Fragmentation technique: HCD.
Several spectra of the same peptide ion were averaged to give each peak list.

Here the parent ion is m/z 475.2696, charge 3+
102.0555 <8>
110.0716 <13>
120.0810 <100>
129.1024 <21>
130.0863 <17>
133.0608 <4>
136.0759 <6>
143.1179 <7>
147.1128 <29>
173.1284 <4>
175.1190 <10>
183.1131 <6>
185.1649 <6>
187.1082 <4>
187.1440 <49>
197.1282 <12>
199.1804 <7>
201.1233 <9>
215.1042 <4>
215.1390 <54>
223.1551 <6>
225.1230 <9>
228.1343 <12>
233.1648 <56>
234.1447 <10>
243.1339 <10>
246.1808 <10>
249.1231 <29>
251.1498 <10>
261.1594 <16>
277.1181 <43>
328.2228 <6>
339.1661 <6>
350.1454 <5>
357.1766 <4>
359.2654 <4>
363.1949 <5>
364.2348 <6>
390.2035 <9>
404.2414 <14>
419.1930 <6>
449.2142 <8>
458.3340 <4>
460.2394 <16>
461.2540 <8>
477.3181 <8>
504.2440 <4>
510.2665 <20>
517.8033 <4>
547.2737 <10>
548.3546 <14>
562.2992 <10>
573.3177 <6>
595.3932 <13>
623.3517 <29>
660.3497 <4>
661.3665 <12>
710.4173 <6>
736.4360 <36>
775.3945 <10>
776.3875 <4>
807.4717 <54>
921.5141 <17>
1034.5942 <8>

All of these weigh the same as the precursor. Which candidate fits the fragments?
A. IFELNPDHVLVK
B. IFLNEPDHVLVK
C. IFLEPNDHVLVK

A
Matched fragment ions of the b and y series: 13 for A, 9 for B and 9 for C.

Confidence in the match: 0.99
Peaks accounted for: 102.0555 imm E, 110.0716 imm H, 120.0810 imm F, 129.1024 y1-H2O, 130.0863 y1-NH3, 147.1128 y1, 215.1390 int(EL-CO), 225.1230 int(EL-H2O), 228.1343 int(LN), 233.1648 a2, 243.1339 int(EL), 246.1808 y2, 249.1231 int(FE-CO), 261.1594 b2, 277.1181 int(FE), 339.1661 int(ELN-H2O), 350.1454 int(PDH), 357.1766 int(ELN), 359.2654 y3, 390.2035 b3, 404.2414 y7^2+, 449.2142 int(PDHV), 458.3340 y4, 504.2440 int(FELN), 517.8033 y9^2+, 562.2992 int(PDHVL), 573.3177 y10-H2O^2+, 595.3932 y5, 661.3665 int(PDHVLV), 710.4173 y6, 807.4717 y7, 921.5141 y8, 1034.5942 y9